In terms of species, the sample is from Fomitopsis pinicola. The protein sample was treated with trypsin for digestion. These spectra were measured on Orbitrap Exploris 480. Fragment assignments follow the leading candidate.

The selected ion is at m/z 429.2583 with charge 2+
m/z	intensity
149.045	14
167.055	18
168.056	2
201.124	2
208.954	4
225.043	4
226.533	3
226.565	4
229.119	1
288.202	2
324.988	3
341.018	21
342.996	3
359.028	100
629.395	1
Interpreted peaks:
- a2, 201.12
- b2, 229.12
- y2, 288.20
- y5, 629.40
Shortlist:
1) VELIDLR (prob. 0.85)
Modifications: none
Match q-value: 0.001